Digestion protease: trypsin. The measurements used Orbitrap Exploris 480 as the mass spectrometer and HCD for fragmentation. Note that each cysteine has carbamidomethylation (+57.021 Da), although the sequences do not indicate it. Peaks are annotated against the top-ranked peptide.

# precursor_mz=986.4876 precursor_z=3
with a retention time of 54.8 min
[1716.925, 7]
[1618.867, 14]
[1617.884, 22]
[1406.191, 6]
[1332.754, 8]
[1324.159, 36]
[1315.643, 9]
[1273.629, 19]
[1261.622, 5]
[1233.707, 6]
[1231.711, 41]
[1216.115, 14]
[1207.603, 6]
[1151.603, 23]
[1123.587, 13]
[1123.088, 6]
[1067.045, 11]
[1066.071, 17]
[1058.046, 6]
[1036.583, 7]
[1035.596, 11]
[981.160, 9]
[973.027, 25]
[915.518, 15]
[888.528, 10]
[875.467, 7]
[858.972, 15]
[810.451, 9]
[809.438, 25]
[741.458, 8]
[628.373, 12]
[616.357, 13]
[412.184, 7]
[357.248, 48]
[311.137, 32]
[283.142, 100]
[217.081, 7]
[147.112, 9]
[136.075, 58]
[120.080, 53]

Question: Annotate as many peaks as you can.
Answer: y1 +K = 147.112; y3 +PL = 357.248; y5 +RD = 628.373; y6 +I = 741.458; y7 +F = 888.528; y8 +F = 1035.596; y10 +PV = 1231.711; y10^2+ = 616.357; y11 +T = 1332.754; y14 +GNN = 1617.884; y14^2+ = 809.438; y15 +V = 1716.925; y15^2+ = 858.972; y16^2+ +L = 915.518; y17^2+ +D = 973.027; y18^2+ +W = 1066.071; y19^2+ +N = 1123.088; y20^2+ +G = 1151.603; y21^2+ +E = 1216.115; y22^2+ +D = 1273.629; y23^2+ +T = 1324.159; b2 +FY = 311.137; b3 +T = 412.184; b24^2+ = 1406.191; y21-17^2+ = 1207.603; y23-17^2+ = 1315.643; a2 = 283.142; TD internal = 217.081; immonium F = 120.080; immonium Y = 136.075; y19^2+ iso1 = 1123.587

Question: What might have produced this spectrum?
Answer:
  FYTDEGNWDLVGNNTPVFFIRDPLK (99%)

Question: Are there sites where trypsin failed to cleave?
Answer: Missed sites: 1, after R21.